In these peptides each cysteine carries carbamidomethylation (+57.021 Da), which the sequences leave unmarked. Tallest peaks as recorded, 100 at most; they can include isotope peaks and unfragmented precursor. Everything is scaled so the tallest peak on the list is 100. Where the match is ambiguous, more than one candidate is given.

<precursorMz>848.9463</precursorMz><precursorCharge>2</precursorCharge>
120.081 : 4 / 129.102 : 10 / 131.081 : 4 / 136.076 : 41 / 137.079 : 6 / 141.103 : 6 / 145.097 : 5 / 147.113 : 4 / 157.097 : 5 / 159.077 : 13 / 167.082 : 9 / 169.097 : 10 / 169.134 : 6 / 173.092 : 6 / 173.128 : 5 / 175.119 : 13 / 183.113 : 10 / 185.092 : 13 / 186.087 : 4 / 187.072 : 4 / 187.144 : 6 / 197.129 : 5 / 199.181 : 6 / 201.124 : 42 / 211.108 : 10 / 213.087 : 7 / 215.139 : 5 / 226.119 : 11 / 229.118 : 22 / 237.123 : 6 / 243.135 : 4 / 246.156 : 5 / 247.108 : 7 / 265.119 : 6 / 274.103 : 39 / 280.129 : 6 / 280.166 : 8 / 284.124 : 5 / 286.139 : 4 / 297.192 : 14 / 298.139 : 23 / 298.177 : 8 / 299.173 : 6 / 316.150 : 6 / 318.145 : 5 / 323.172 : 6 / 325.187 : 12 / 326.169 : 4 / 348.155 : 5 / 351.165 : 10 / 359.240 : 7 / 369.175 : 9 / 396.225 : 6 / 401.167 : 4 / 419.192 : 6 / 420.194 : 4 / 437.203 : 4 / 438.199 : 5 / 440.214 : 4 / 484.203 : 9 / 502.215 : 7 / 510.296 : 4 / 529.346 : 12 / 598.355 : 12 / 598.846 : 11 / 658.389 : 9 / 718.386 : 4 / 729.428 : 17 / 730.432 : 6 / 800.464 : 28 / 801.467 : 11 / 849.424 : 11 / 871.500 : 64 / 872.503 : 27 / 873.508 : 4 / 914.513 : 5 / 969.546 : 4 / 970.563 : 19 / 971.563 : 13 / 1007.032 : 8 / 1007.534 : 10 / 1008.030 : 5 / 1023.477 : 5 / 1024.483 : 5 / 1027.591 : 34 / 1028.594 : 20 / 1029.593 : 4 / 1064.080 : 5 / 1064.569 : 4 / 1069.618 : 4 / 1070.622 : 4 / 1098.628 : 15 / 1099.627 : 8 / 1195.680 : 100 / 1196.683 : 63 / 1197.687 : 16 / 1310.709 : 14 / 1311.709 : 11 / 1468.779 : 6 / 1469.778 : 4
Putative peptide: EVSADPAGVAAAEAVLAR (confident, 99%)
Theoretical neutral mass: 1695.8792 Da
Precursor error: -0.7 ppm
Intensity explained: 70%
Protein: Uridine phosphorylase (FRAAL4002, Q0RIM4)
Taxon: Frankia alni
Precursor neutral mass: 1695.878 Da
Interpreted peaks: 129.102 (internal GV-CO); 131.081 (internal SA-CO); 141.103 (internal PA-CO); 157.097 (internal GV); 159.077 (internal SA); 169.097 (internal PA); 175.119 (y1); 185.092 (internal DP-CO); 187.072 (internal AD); 201.124 (a2); 211.108 (b2-H2O); 213.087 (internal DP); 226.119 (internal PAG); 229.118 (b2); 246.156 (y2); 274.103 (internal SAD); 284.124 (internal ADP); 298.139 (b3-H2O); 299.173 (internal AGVA); 316.150 (b3); 325.187 (internal PAGV); 359.240 (y3); 369.175 (b4-H2O); 396.225 (internal PAGVA); 484.203 (b5-H2O); 502.215 (b5); 529.346 (y5); 658.389 (y6); 729.428 (y7); 730.432 (y7 iso1); 800.464 (y8); 801.467 (y8 iso1); 871.500 (y9); 872.503 (y9 iso1); 873.508 (y9 iso2); 970.563 (y10); 971.563 (y10 iso1); 1027.591 (y11); 1028.594 (y11 iso1); 1029.593 (y11 iso2); 1098.628 (y12); 1099.627 (y12 iso1); 1195.680 (y13); 1196.683 (y13 iso1); 1197.687 (y13 iso2); 1310.709 (y14); 1311.709 (y14 iso1); 1468.779 (y16); 1469.778 (y16 iso1)

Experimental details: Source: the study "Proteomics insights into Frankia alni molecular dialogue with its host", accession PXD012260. The sample analysed here came from Frankia alni ACN14a. Protease for the digest: trypsin. Recorded on Q Exactive.